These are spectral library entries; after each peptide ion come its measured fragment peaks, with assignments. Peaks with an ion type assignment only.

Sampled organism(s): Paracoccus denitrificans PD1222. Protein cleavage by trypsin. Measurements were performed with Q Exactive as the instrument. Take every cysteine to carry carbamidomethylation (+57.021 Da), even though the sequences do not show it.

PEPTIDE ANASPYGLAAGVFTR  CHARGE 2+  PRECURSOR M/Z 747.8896
#1 [120.081] 123 (imm F)
#2 [136.076] 443 (imm Y)
#3 [141.066] 60 (internal-AS-H2O)
#4 [159.077] 72 (internal-AS)
#5 [169.061] 86 (b2-NH3+)
#6 [175.119] 140 (y1+)
#7 [186.088] 569 (b2+)
#8 [233.129] 180 (internal-PY-CO)
#9 [257.124] 388 (b3+)
#10 [261.124] 71 (internal-PY)
#11 [318.145] 91 (internal-PYG)
#12 [326.147] 133 (b4-H2O+)
#13 [327.131] 92 (b4-NH3+)
#14 [344.157] 122 (b4+)
#15 [423.236] 80 (y3+)
#16 [576.314] 147 (y11++)
#17 [579.327] 135 (y5+)
#18 [650.363] 256 (y6+)
#19 [721.399] 350 (y7+)
#20 [834.482] 114 (y8+)
#21 [891.507] 421 (y9+)
#22 [1054.579] 165 (y10+)
#23 [1151.622] 999 (y11+)
#24 [1238.665] 130 (y12+)
Conf.: 99%

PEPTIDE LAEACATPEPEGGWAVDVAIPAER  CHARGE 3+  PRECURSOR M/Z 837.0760
#1 [175.119] 281 (y1+)
#2 [185.129] 140 (b2+)
#3 [227.103] 173 (internal-PE)
#4 [284.125] 86 (internal-PEG)
#5 [286.140] 146 (internal-AVD)
#6 [314.170] 147 (b3+)
#7 [455.229] 88 (y4-NH3+)
#8 [472.252] 999 (y4+)
#9 [585.335] 467 (y5+)
#10 [616.280] 134 (b6+)
#11 [656.373] 695 (y6+)
#12 [699.313] 178 (b7-H2O+)
#13 [717.325] 302 (b7+)
#14 [755.453] 368 (y7+)
#15 [870.468] 862 (y8+)
#16 [943.424] 198 (b9+)
#17 [969.538] 387 (y9+)
#18 [1040.568] 182 (y10+)
#19 [1283.562] 138 (b13+)
Conf.: 99%

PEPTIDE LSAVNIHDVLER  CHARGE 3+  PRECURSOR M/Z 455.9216
#1 [110.072] 421 (imm H)
#2 [131.082] 92 (internal-SA-CO)
#3 [143.118] 303 (internal-AV-CO)
#4 [158.093] 107 (y1-NH3+)
#5 [159.077] 324 (internal-SA)
#6 [171.113] 218 (internal-AV)
#7 [173.129] 549 (a2+)
#8 [175.119] 577 (y1+)
#9 [183.113] 113 (b2-H2O+)
#10 [201.123] 419 (b2+)
#11 [214.119] 357 (internal-VN)
#12 [254.150] 70 (b3-H2O+)
#13 [258.146] 92 (internal-SAV)
#14 [285.156] 314 (internal-AVN)
#15 [372.190] 160 (internal-SAVN)
#16 [384.705] 483 (y6++)
#17 [441.246] 112 (y7++)
#18 [498.267] 281 (y8++)
#19 [516.314] 253 (y4+)
#20 [547.802] 119 (y9++)
#21 [583.325] 75 (y10++)
#22 [618.322] 90 (y11-NH3++)
#23 [626.840] 382 (y11++)
#24 [631.343] 494 (y5+)
#25 [768.398] 999 (y6+)
#26 [881.485] 244 (y7+)
#27 [995.524] 454 (y8+)
Conf.: 99%

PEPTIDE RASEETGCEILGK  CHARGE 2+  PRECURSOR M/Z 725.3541
#1 [102.055] 96 (imm E)
#2 [129.103] 316 (y1-H2O+)
#3 [130.087] 138 (y1-NH3+)
#4 [147.113] 329 (y1+)
#5 [186.124] 180 (y2-H2O+)
#6 [204.134] 999 (y2+)
#7 [299.207] 33 (y3-H2O+)
#8 [317.219] 536 (y3+)
#9 [430.300] 117 (y4+)
#10 [510.703] 78 (b9++)
#11 [559.348] 32 (y5+)
#12 [573.260] 92 (b5+)
#13 [674.312] 42 (b6+)
#14 [716.843] 36 (p-NH3++)
#15 [731.325] 90 (b7+)
#16 [891.362] 108 (b8+)
#17 [992.407] 80 (a9+)
#18 [1020.408] 754 (b9+)
#19 [1133.492] 402 (b10+)
#20 [1218.572] 121 (a11+)
#21 [1246.572] 324 (b11+)
#22 [1303.583] 128 (b12+)
Conf.: 99%